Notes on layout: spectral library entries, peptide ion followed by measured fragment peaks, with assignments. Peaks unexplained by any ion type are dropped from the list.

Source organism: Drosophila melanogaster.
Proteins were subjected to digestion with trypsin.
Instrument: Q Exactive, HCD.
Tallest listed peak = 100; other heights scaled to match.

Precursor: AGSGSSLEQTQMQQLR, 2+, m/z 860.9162
* 101.071: 9.8 (a2)
* 129.065: 12.9 (b2)
* 145.060: 10.5 (internal GS)
* 173.128: 7.7 (internal SL-CO)
* 175.119: 35.7 (y1)
* 198.087: 6.9 (b3-H2O)
* 201.123: 7.4 (internal SL)
* 212.102: 9.7 (internal QT-H2O)
* 214.082: 10.8 (internal SGS-H2O)
* 216.098: 7.5 (b3)
* 230.114: 6.3 (internal QT)
* 232.093: 6.0 (internal SGS)
* 240.098: 9.0 (internal EQ-H2O)
* 255.108: 10.6 (b4-H2O)
* 258.107: 6.4 (internal EQ)
* 273.118: 5.6 (b4)
* 288.202: 22.4 (y2)
* 342.140: 18.1 (b5-H2O)
* 360.151: 6.8 (b5)
* 416.261: 28.1 (y3)
* 429.170: 11.6 (b6-H2O)
* 542.257: 14.8 (b7-H2O)
* 544.320: 35.1 (y4)
* 671.297: 8.1 (b8-H2O)
* 675.359: 44.2 (y5)
* 689.310: 5.7 (b8)
* 786.398: 5.7 (y6-NH3)
* 803.418: 45.8 (y6)
* 904.465: 75.1 (y7)
* 1014.510: 7.5 (y8-H2O)
* 1015.501: 18.5 (y8-NH3)
* 1032.524: 79.8 (y8)
* 1143.553: 11.4 (y9-H2O)
* 1144.548: 13.3 (y9-NH3)
* 1161.566: 100.0 (y9)
* 1274.651: 32.3 (y10)
* 1361.684: 27.8 (y11)
* 1448.709: 7.6 (y12)
Est. probability: 0.99

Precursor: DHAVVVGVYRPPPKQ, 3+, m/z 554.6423
* 101.071: 9.2 (Imm-Q)
* 110.071: 16.8 (Imm-H)
* 130.050: 47.6 (y1-NH3)
* 136.076: 8.6 (Imm-Y)
* 143.118: 7.8 (internal AV-CO)
* 147.076: 64.1 (y1)
* 171.112: 16.2 (internal AV)
* 171.149: 16.7 (internal VV-CO)
* 199.144: 10.6 (internal VV)
* 209.103: 5.4 (internal HA)
* 225.098: 24.6 (a2)
* 226.154: 10.7 (internal PK)
* 235.082: 11.0 (b2-H2O)
* 253.093: 100.0 (b2)
* 256.165: 5.6 (internal VVG)
* 270.180: 11.7 (internal AVV)
* 306.119: 11.8 (b3-H2O)
* 323.208: 7.1 (internal PPK)
* 324.129: 60.2 (b3)
* 420.259: 15.8 (internal PPPK)
* 423.198: 29.2 (b4)
* 469.277: 7.1 (y4)
* 476.259: 12.3 (internal GVYR)
* 522.266: 19.3 (b5)
* 548.798: 17.0 (b10++)
* 566.328: 17.9 (y5)
* 661.380: 11.6 (y12-NH3++)
* 678.358: 6.3 (b7)
* 885.500: 13.8 (y7)
* 1041.580: 21.8 (y9)
* 1140.646: 12.3 (y10)
Est. probability: 0.99